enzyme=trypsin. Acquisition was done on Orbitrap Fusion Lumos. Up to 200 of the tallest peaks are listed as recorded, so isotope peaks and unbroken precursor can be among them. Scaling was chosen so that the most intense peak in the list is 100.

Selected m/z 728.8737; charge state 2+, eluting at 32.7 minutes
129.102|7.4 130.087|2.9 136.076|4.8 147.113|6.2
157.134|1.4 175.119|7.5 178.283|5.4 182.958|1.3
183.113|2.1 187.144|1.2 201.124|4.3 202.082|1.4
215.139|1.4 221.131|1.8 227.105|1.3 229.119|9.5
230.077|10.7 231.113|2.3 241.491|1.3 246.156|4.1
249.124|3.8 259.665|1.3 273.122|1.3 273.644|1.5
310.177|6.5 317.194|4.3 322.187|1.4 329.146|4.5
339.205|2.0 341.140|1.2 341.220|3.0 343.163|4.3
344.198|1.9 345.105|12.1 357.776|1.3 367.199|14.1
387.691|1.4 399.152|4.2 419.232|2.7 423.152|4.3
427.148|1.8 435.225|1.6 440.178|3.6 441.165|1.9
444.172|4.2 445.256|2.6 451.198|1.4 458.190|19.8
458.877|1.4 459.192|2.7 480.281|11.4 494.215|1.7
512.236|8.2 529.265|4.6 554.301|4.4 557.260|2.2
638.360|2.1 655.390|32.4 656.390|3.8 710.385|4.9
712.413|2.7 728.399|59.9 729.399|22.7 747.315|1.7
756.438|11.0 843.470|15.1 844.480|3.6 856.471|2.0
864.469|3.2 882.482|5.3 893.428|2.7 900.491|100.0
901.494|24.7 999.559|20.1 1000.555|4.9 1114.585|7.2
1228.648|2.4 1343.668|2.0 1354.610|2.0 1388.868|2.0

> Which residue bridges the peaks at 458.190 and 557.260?
Delta = 99.070; match: valine (V) (residue mass 99.068).

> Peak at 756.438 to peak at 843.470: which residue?
Difference 87.032, in line with serine (S) (residue mass 87.032).

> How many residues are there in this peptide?
Residue count: 14.

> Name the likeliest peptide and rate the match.
LN[Deamidated]NDVGSTPIQAAR
Certainty: confident, 98%
Also possible: n/a

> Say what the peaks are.
y1 +R at 175.12, y2 +A at 246.16, y3 +A at 317.19, y4 +Q at 445.26, y6 +PI at 655.39, y7 +T at 756.44, y8 +S at 843.47, y9 +G at 900.49, y10 +V at 999.56, y11 +D at 1114.59, y13 +N[Deamidated]N at 1343.67, b2 +LN[Deamidated] at 229.12, b3 +N at 343.16, b4 +D at 458.19, b5 +V at 557.26, y6-NH3 at 638.36, y9-H2O at 882.48, b4-H2O at 440.18, b4-NH3 at 441.17, a2 at 201.12, a5 at 529.27, int. N[Deamidated]N-CO at 202.08, int. N[Deamidated]N at 230.08, int. NDV at 329.15, int. PIQ at 339.21, int. N[Deamidated]ND at 345.11, int. N[Deamidated]NDV at 444.17, b4 isotope at 459.19, y6 isotope at 656.39, y8 isotope at 844.48, y9 isotope at 901.49, y10 isotope at 1000.56

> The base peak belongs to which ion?
The peak at m/z 900.491 belongs to y9, i.e. the last 9 residues (GSTPIQAAR), charge 1+.

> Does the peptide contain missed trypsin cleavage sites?
None.

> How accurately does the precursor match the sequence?
The mass error is +0.7 ppm, as the calculated m/z is 728.8732.